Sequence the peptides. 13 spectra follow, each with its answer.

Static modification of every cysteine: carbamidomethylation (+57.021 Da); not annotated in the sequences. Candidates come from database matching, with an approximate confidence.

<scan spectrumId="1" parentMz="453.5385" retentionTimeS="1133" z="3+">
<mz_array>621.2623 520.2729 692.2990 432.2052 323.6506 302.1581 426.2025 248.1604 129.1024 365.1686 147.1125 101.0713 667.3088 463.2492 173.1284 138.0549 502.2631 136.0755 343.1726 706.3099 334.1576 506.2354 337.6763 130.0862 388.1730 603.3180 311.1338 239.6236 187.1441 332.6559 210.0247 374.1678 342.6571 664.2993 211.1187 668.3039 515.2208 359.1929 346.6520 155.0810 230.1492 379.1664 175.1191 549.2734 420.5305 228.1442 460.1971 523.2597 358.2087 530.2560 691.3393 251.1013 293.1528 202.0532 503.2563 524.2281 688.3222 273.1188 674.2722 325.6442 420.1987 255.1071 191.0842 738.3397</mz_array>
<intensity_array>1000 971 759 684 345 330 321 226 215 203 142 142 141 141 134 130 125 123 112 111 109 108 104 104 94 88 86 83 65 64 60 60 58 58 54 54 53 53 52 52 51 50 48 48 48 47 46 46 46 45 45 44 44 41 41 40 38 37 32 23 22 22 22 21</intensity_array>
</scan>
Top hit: ARDYDAM(ox)GSQTK [near certain, 99%]
Mods: oxidation on M7 | Matched intensity: 68% | Residues the ladder does not order: A1-R2, S9-Q10
Peaks accounted for: 101.0713 imm. Q, 129.1024 y1-H2O+, 130.0862 y1-NH3+, 136.0755 imm. Y, 147.1125 y1+, 211.1187 b2-NH3+, 228.1442 b2+, 230.1492 y2-H2O+, 248.1604 y2+, 255.1071 internal-GSQ-H2O, 273.1188 internal-GSQ, 302.1581 y6-CH4SO++, 311.1338 b5++, 325.6442 y6-NH3++, 334.1576 y6++, 343.1726 b3+, 346.6520 b6++, 358.2087 y3-H2O+, 359.1929 y3-NH3+, 374.1678 internal-GSQT, 432.2052 prec-CH4SO+++, 463.2492 y4+, 502.2631 y5-H2O+, 506.2354 b4+, 520.2729 y5+, 621.2623 b5+, 667.3088 y6+, 692.2990 b6+, 738.3397 y7+

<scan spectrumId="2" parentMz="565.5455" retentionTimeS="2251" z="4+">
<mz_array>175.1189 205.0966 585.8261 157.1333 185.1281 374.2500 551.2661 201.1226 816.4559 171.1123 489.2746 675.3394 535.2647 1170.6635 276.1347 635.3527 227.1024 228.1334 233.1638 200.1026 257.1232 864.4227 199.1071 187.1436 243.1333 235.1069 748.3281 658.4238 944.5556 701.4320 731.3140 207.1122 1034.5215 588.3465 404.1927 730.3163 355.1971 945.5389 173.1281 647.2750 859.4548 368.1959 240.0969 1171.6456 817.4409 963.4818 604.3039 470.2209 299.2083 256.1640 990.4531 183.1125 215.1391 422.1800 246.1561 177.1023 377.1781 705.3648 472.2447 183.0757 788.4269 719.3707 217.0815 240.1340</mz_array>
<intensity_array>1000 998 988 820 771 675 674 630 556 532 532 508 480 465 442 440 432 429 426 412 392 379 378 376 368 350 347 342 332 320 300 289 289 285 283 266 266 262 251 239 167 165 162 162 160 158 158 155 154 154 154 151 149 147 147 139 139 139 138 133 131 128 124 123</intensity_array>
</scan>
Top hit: FGAQQDTIEVPEKDLVDKAR [near certain, 99%]
Mods: none | Matched intensity: 55% | Residues the ladder does not order: F1-G2, Q5-D6, I8-E9, P11-E12
Peaks accounted for: 175.1189 y1+, 177.1023 a2+, 187.1436 internal-TI-CO, 199.1071 internal-PE-CO, 200.1026 internal-AQ, 205.0966 b2+, 215.1391 internal-TI, 217.0815 internal-DT, 227.1024 internal-PE, 243.1333 internal-IE, 246.1561 y2+, 257.1232 internal-QQ, 276.1347 b3+, 355.1971 internal-PEK, 374.2500 y3+, 404.1927 b4+, 470.2209 internal-PEKD, 472.2447 y4-NH3+, 489.2746 y4+, 585.8261 y10++, 588.3465 y5+, 635.3527 y11++, 647.2750 b6+, 701.4320 y6+, 730.3163 b7-H2O+, 748.3281 b7+, 816.4559 y7+, 944.5556 y8+, 990.4531 b9+, 1034.5215 b19-NH3++, 1170.6635 y10+

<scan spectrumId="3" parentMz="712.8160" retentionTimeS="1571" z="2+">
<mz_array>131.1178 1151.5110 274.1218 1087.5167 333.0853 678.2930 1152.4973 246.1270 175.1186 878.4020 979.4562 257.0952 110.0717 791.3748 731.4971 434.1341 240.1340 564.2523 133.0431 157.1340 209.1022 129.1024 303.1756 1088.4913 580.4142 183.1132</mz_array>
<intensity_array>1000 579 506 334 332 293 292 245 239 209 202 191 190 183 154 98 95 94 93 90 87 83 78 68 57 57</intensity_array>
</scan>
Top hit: LCGDTSLNNM(ox)QR [near certain, 99%]
Mods: oxidation on M10 | Matched intensity: 54% | Residues the ladder does not order: L1-C2, G3-D4, N9-M10
Peaks accounted for: 133.0431 imm. C(cam), 175.1186 y1+, 246.1270 a2+, 274.1218 b2+, 303.1756 y2+, 333.0853 internal-CGD, 434.1341 internal-CGDT, 564.2523 y4+, 678.2930 y5+, 791.3748 y6+, 878.4020 y7+, 979.4562 y8+, 1151.5110 y10+

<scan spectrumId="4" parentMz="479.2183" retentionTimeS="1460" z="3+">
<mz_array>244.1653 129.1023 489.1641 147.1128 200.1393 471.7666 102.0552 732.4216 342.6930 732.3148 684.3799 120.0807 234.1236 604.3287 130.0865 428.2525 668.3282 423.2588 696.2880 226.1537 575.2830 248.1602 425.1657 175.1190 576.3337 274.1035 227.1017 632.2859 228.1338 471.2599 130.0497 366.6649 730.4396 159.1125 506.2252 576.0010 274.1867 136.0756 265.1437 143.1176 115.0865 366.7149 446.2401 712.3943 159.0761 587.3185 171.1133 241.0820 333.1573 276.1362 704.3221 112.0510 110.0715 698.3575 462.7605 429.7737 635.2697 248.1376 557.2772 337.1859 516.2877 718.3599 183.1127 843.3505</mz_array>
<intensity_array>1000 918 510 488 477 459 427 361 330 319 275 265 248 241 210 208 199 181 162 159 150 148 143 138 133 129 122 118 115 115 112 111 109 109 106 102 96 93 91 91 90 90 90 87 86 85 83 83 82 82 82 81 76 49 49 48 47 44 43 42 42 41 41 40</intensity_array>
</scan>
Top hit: M(ox)KGLEEPEM(ox)DPK [near certain, 99%]
Mods: oxidation on M1 and oxidation on M9 | Matched intensity: 43% | Residues the ladder does not order: M1-K2, M9-D10
Peaks accounted for: 102.0552 imm. E, 129.1023 y1-H2O+, 130.0865 y1-NH3+, 147.1128 y1+, 226.1537 y2-H2O+, 244.1653 y2+, 248.1376 a2+, 276.1362 b2+, 333.1573 b3+, 366.6649 y6++, 446.2401 b4+, 489.1641 internal-PEM(ox)D, 506.2252 y4+, 557.2772 b5-H2O+, 575.2830 b5+, 635.2697 y5+, 704.3221 b6+, 732.3148 y6+, 843.3505 y7-H2O+

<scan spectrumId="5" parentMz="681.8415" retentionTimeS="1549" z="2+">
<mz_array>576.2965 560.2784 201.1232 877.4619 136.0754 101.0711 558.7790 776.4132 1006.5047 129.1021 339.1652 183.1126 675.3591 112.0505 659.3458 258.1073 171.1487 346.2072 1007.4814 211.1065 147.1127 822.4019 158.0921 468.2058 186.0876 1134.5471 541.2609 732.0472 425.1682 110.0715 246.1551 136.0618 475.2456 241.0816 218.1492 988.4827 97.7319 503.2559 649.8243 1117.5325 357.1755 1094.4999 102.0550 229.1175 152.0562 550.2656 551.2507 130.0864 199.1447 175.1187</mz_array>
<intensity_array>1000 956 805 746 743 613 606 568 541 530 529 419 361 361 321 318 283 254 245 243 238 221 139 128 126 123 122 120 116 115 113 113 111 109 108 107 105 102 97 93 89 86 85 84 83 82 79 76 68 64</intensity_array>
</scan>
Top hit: EVQETTVTEGAAK [near certain, 99%]
Mods: none | Matched intensity: 61% | Residues the ladder does not order: E1-V2, G10-A11
Peaks accounted for: 101.0711 imm. Q, 102.0550 a1+, 129.1021 y1-H2O+, 130.0864 y1-NH3+, 147.1127 y1+, 201.1232 a2+, 211.1065 b2-H2O+, 218.1492 y2+, 229.1175 b2+, 258.1073 internal-QE, 339.1652 b3-H2O+, 346.2072 y4+, 357.1755 b3+, 468.2058 b4-H2O+, 475.2456 y5+, 558.7790 y11-H2O++, 576.2965 y6+, 675.3591 y7+, 776.4132 y8+, 877.4619 y9+, 988.4827 y10-H2O+, 1006.5047 y10+, 1117.5325 y11-NH3+, 1134.5471 y11+

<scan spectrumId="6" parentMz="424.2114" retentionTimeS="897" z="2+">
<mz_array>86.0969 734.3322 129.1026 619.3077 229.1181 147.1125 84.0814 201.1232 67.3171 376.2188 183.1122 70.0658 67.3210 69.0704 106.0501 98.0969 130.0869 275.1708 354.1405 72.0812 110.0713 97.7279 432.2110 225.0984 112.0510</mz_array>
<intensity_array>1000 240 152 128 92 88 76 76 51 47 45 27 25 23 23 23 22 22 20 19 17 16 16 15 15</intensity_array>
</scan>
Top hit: IDNETQK [near certain, 99%]
Mods: none | Matched intensity: 85% | Residues the ladder does not order: N3-E4
Peaks accounted for: 84.0814 imm. K-NH3, 86.0969 imm. L/I, 129.1026 y1-H2O+, 130.0869 y1-NH3+, 147.1125 y1+, 201.1232 a2+, 229.1181 b2+, 275.1708 y2+, 376.2188 y3+, 619.3077 y5+, 734.3322 y6+

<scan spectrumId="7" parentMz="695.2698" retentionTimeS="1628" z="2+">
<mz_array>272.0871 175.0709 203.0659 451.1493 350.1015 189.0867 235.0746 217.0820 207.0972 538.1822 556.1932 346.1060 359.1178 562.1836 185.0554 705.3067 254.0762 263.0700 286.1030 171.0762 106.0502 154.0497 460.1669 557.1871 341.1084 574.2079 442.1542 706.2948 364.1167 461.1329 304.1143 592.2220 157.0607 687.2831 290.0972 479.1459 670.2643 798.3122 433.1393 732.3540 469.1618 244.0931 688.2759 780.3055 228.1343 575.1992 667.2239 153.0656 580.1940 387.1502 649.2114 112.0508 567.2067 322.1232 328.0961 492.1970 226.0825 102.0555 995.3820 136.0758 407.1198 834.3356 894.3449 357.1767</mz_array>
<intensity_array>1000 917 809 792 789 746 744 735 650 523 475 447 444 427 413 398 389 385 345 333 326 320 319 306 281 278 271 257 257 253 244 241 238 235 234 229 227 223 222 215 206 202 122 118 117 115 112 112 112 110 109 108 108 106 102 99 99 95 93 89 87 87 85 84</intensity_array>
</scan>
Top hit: DSSSTNLESM(ox)DTS [near certain, 99%]
Mods: oxidation on M10 | Matched intensity: 72% | Residues the ladder does not order: D1-S2, S4-N6
Peaks accounted for: 102.0555 imm. E, 106.0502 y1+, 175.0709 a2+, 185.0554 b2-H2O+, 189.0867 y2-H2O+, 203.0659 b2+, 207.0972 y2+, 217.0820 internal-ES, 228.1343 internal-NL, 235.0746 internal-SM(ox), 263.0700 internal-M(ox)D, 272.0871 b3-H2O+, 290.0972 b3+, 304.1143 y3-H2O+, 322.1232 y3+, 346.1060 internal-ESM(ox)-H2O, 350.1015 internal-SM(ox)D, 357.1767 internal-NLE, 359.1178 b4-H2O+, 364.1167 internal-ESM(ox), 451.1493 y4-H2O+, 460.1669 b5-H2O+, 469.1618 y4+, 479.1459 internal-ESM(ox)D, 538.1822 y5-H2O+, 556.1932 y5+, 574.2079 b6-H2O+, 575.1992 b6-NH3+, 592.2220 b6+, 667.2239 y6-H2O+, 687.2831 b7-H2O+, 688.2759 b7-NH3+, 705.3067 b7+, 780.3055 y7-H2O+, 798.3122 y7+, 834.3356 b8+, 894.3449 y8-H2O+, 995.3820 y9-H2O+

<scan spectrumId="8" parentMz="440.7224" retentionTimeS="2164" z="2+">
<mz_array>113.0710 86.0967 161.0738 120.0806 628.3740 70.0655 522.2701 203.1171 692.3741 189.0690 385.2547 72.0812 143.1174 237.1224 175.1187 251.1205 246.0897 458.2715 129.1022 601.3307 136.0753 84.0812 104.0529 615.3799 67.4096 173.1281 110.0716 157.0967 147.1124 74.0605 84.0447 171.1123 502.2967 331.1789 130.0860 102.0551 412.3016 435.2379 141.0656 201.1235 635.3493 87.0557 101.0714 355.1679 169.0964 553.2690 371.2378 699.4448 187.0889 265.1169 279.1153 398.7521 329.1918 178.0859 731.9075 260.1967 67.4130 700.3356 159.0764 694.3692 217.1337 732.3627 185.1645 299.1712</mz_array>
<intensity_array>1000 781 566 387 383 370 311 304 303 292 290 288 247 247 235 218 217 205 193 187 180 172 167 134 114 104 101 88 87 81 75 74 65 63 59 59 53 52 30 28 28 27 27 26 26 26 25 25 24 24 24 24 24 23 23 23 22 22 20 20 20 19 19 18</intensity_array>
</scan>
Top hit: GMGLSLM(ox)R [near certain, 99%]
Mods: oxidation on M7 | Matched intensity: 38% | Residues the ladder does not order: G1-M2, L6-M7
Peaks accounted for: 86.0967 imm. L/I, 104.0529 imm. M, 161.0738 a2+, 175.1187 y1+, 189.0690 b2+, 246.0897 b3+, 371.2378 y3-CH4SO+, 435.2379 y3+, 458.2715 y4-CH4SO+, 522.2701 y4+, 628.3740 y6-CH4SO+, 635.3493 y5+, 692.3741 y6+

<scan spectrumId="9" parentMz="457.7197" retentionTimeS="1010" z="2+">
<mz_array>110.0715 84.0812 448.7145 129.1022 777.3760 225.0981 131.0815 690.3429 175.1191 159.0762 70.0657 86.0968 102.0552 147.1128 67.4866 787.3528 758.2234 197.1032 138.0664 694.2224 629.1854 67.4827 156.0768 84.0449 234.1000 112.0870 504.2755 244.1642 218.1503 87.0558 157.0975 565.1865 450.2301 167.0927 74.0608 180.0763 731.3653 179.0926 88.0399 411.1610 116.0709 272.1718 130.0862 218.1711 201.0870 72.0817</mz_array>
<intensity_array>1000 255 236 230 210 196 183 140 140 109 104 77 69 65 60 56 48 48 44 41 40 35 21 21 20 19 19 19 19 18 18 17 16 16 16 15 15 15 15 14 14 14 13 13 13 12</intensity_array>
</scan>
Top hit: HSGEISER [very likely, 95%]
Mods: none | Matched intensity: 58% | Residues the ladder does not order: G3-E4, I5-E7
Peaks accounted for: 84.0449 imm. E-H2O, 86.0968 imm. L/I, 102.0552 imm. E, 110.0715 imm. H, 112.0870 imm. R-NH3, 175.1191 y1+, 197.1032 a2+, 225.0981 b2+, 411.1610 b4+, 448.7145 prec-H2O++, 504.2755 y4+, 690.3429 y6+, 777.3760 y7+

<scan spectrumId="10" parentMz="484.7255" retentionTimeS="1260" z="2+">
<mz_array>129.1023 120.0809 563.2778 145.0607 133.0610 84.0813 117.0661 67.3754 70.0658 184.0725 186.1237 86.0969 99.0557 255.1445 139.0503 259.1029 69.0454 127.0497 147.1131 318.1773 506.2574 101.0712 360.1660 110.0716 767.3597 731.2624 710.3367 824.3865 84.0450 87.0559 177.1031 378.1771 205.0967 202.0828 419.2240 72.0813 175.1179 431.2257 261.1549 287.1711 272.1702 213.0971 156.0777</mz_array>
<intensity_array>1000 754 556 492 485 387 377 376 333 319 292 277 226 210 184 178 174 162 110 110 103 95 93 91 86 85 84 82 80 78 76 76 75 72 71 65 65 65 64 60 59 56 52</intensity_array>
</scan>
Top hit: GSGGFGSTGKN [near certain, 99%]
Mods: none | Matched intensity: 57% | Residues the ladder does not order: G1-S2
Peaks accounted for: 84.0813 imm. K-NH3, 87.0559 imm. N, 117.0661 a2+, 120.0809 imm. F, 127.0497 b2-H2O+, 133.0610 y1+, 145.0607 b2+, 177.1031 internal-GF-CO, 184.0725 b3-H2O+, 186.1237 internal-GK, 202.0828 b3+, 205.0967 internal-GF, 259.1029 b4+, 261.1549 y2+, 287.1711 internal-TGK, 318.1773 y3+, 419.2240 y4+, 506.2574 y5+, 563.2778 y6+, 710.3367 y7+, 767.3597 y8+, 824.3865 y9+

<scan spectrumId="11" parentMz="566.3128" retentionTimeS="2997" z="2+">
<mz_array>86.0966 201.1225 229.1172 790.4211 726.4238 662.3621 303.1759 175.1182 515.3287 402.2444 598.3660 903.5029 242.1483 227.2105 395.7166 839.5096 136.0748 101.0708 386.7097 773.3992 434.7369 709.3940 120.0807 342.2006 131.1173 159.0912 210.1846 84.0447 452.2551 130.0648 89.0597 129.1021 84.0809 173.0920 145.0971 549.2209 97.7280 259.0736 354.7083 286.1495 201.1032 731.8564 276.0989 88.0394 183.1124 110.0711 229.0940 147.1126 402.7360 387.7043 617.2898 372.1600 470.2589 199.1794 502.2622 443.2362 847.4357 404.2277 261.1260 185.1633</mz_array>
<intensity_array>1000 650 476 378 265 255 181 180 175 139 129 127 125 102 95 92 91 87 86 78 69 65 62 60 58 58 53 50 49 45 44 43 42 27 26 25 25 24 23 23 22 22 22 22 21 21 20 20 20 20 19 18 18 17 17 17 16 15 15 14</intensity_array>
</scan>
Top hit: DLIQM(ox)LVQR [near certain, 99%]
Mods: oxidation on M5 | Matched intensity: 79% | Residues the ladder does not order: D1-L2
Peaks accounted for: 84.0447 imm. Q-NH3, 86.0966 imm. L/I, 88.0394 a1+, 101.0708 imm. Q, 175.1182 y1+, 201.1225 a2+, 229.1172 b2+, 242.1483 internal-IQ, 261.1260 internal-M(ox)L, 276.0989 internal-QM(ox), 286.1495 y2-NH3+, 303.1759 y2+, 342.2006 b3+, 395.7166 y6++, 402.2444 y3+, 452.2551 y7++, 470.2589 b4+, 515.3287 y4+, 598.3660 y5-CH4SO+, 617.2898 b5+, 662.3621 y5+, 726.4238 y6-CH4SO+, 773.3992 y6-NH3+, 790.4211 y6+, 839.5096 y7-CH4SO+, 903.5029 y7+

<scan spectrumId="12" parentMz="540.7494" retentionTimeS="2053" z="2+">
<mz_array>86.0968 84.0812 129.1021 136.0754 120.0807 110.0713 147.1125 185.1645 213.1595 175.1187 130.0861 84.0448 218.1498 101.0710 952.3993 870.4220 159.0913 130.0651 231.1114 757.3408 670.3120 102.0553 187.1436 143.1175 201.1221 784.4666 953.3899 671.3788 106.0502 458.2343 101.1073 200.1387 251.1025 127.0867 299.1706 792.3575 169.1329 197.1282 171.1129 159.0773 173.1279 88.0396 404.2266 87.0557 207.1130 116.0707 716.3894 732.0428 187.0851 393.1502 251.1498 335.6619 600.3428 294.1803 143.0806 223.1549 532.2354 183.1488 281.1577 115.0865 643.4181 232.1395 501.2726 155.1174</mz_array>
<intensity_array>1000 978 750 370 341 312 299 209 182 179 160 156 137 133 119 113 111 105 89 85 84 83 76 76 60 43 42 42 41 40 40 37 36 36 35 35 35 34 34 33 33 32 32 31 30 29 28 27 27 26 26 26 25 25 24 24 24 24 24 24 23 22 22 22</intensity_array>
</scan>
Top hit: KCDSWWAK [very likely, 90%]
Mods: only the fixed ones | Matched intensity: 38% | Residues the ladder does not order: D3-W5
Peaks accounted for: 84.0812 imm. K-NH3, 88.0396 imm. D, 101.1073 a1+, 129.1021 y1-H2O+, 130.0861 y1-NH3+, 147.1125 y1+, 159.0913 imm. W, 200.1387 y2-H2O+, 201.1221 y2-NH3+, 218.1498 y2+, 404.2266 y3+, 532.2354 prec-NH3++, 792.3575 y6+, 952.3993 y7+

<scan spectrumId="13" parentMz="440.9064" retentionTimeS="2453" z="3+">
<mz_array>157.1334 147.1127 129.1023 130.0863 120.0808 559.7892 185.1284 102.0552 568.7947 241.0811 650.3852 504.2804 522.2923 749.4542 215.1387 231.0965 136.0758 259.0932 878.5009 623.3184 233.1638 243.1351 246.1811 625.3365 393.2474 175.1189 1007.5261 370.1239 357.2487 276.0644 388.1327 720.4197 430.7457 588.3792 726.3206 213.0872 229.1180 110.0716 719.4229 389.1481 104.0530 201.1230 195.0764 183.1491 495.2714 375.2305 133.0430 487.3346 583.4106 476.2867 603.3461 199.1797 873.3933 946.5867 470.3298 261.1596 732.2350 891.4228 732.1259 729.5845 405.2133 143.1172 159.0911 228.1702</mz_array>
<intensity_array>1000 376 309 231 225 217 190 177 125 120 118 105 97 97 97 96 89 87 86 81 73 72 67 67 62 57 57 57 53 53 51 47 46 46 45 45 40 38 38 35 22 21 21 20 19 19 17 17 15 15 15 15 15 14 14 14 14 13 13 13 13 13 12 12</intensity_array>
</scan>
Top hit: ALEEEVKEFVK [near certain, 99%]
Mods: none | Matched intensity: 80% | Residues the ladder does not order: none
Peaks accounted for: 102.0552 imm. E, 120.0808 imm. F, 129.1023 y1-H2O+, 130.0863 y1-NH3+, 147.1127 y1+, 157.1334 a2+, 185.1284 b2+, 201.1230 internal-EV-CO, 215.1387 internal-LE-CO, 228.1702 y2-H2O+, 229.1180 internal-EV, 231.0965 internal-EE-CO, 241.0811 internal-EE-H2O, 243.1351 internal-LE, 246.1811 y2+, 259.0932 internal-EE, 370.1239 internal-EEE-H2O, 375.2305 y6++, 388.1327 internal-EEE, 393.2474 y3+, 405.2133 internal-KEF, 430.7457 y7-H2O++, 495.2714 y8-H2O++, 504.2804 y4-H2O+, 522.2923 y4+, 559.7892 y9-H2O++, 568.7947 y9++, 625.3365 y10++, 650.3852 y5+, 749.4542 y6+, 878.5009 y7+

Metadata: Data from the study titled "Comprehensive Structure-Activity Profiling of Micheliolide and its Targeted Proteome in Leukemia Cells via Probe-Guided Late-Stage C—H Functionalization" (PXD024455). Sample: Homo sapiens. Digestion was done with trypsin. Instrument: Q Exactive Plus; fragmentation: HCD.